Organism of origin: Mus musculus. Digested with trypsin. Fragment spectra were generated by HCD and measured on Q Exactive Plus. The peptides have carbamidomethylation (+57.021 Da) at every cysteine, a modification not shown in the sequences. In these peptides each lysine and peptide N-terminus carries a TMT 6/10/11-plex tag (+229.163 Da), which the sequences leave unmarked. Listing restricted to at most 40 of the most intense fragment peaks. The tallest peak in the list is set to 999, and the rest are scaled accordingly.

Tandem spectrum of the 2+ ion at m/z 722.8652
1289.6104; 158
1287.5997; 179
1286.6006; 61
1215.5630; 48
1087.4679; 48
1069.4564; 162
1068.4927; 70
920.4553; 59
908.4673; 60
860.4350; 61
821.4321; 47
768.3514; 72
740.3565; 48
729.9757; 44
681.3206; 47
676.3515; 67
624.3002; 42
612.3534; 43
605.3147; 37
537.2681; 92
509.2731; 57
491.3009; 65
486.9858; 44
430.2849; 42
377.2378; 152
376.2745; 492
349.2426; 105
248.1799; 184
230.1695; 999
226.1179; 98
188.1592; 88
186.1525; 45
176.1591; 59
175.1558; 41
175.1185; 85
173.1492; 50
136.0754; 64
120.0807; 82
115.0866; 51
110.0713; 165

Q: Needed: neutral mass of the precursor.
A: 1443.716 Da, i.e. (m/z − 1.00728) × 2.

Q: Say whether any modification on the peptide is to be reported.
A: None.

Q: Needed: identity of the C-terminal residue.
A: Lysine, symbol K.

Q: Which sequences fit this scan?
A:
1) FCSGSWDK	confident, 99%

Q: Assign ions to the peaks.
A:
- 120.0807: imm(F)
- 230.1695: tag ion
- 349.2426: a1
- 376.2745: y1
- 377.2378: b1
- 491.3009: y2
- 509.2731: a2
- 537.2681: b2
- 624.3002: b3
- 681.3206: b4
- 740.3565: a5
- 768.3514: b5
- 821.4321: y5
- 908.4673: y6
- 1068.4927: y7
- 1069.4564: b7

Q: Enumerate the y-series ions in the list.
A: y1, y2, y5, y6 and y7.

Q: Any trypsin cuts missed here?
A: None were missed.

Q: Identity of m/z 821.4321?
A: The peak at m/z 821.4321 is y5: the last 5 residues (GSWDK), charge 1+.